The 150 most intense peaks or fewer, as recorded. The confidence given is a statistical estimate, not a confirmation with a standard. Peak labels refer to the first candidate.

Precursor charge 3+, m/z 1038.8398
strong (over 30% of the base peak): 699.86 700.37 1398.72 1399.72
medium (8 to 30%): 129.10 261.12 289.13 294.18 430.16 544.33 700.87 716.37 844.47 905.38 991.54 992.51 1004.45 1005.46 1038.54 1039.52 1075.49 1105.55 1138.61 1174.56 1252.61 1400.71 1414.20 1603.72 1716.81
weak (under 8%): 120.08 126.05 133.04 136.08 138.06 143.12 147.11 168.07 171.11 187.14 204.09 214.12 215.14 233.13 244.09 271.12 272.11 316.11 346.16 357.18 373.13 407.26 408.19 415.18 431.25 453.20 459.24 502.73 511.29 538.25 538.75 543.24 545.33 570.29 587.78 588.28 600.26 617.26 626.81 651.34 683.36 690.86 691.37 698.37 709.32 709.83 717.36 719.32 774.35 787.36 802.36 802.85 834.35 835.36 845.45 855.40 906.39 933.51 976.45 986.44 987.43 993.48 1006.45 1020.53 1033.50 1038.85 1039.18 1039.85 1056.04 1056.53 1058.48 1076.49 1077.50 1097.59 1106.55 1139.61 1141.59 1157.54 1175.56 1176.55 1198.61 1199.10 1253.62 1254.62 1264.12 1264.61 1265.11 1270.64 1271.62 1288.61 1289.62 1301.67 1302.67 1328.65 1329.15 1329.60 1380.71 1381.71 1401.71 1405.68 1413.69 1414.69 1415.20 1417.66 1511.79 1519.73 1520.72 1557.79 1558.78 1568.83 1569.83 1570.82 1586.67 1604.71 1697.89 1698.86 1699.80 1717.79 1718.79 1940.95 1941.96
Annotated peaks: immonium F = 120.08, y1-18 = 129.10, a1 = 133.04, immonium Y = 136.08, internal GL-28 = 143.12, y1 = 147.11, internal GL = 171.11, internal VN = 214.12, internal PY-28 = 233.13, internal NE = 244.09, internal PY = 261.12, b2-18 = 271.12, b2-17 = 272.11, b2 = 289.13, y2 = 294.18, internal EEG = 316.11, b3 = 346.16, internal DAVA = 357.18, internal NEE = 373.13, y3 = 407.26, internal PYF = 408.19, internal NEEG = 430.16, b8^2 = 453.20, b4 = 459.24, b9^2 = 502.73, b10^2 = 538.25, b10^2 M+1 = 538.75, y4 = 544.33, y4 M+1 = 545.33, b11^2 = 587.78, b5 = 588.28, y10^2 = 651.34, internal PYFFK = 683.36, y11-18^2 = 690.86, y11-18^2 M+1 = 691.37, y6-18 = 698.37, y11^2 = 699.86, y11^2 M+1 = 700.37, y11^2 M+2 = 700.87, b13^2 = 709.32, b13^2 M+1 = 709.83, y6 = 716.37, b6 = 719.32, b15^2 = 802.36, b15^2 M+1 = 802.85, b7 = 834.35, b7 M+1 = 835.36, y7 = 844.47, b8 = 905.38, b8 M+1 = 906.39, b9-18 = 986.44, b9-17 = 987.43, y8 = 991.54, b9 = 1004.45, b9 M+1 = 1005.46, b9 M+2 = 1006.45, y17^2 = 1020.53, y18^2 = 1056.04, y18^2 M+1 = 1056.53, b10-17 = 1058.48, b10 = 1075.49, b10 M+1 = 1076.49, y19^2 = 1105.55, y9 = 1138.61, y9 M+1 = 1139.61, b11-17 = 1157.54, b11 = 1174.56, b11 M+1 = 1175.56, y21^2 = 1198.61, y21^2 M+1 = 1199.10, y22^2 = 1264.12, y22^2 M+1 = 1264.61, y22^2 M+2 = 1265.11, b12 = 1288.61, b12 M+1 = 1289.62, y10 = 1301.67, y10 M+1 = 1302.67, y23^2 = 1328.65, y23^2 M+1 = 1329.15, y11-18 = 1380.71, y11-18 M+1 = 1381.71, y11 = 1398.72, y11 M+1 = 1399.72, y11 M+2 = 1400.71, y11 M+3 = 1401.71, y25^2 = 1413.69, y25^2 M+1 = 1414.20, y25^2 M+2 = 1414.69, y25^2 M+3 = 1415.20, b13 = 1417.66, y12 = 1511.79, y13 = 1568.83, y13 M+1 = 1569.83, b15-17 = 1586.67, b15 = 1603.72, b15 M+1 = 1604.71, y14 = 1697.89, b16-17 = 1699.80, b16 = 1716.81, y16 = 1940.95, y16 M+1 = 1941.96
First choice: C(cam)KGLEMDAVAVNEEGIPYFFKGDHLFK 99%
Calculated mass: 3113.4991 Da
Error: -0.5 ppm
Explained intensity: 77%
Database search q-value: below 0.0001
Neutral mass: 3113.498 Da
Residues whose order the peaks leave open: C1-K2, G22-D23

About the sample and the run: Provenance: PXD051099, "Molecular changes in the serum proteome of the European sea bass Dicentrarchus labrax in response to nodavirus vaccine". The sample material stems from Dicentrarchus labrax. Recorded for this sample: material: blood serum. The digestion used trypsin. Data were collected on Orbitrap Exploris 480.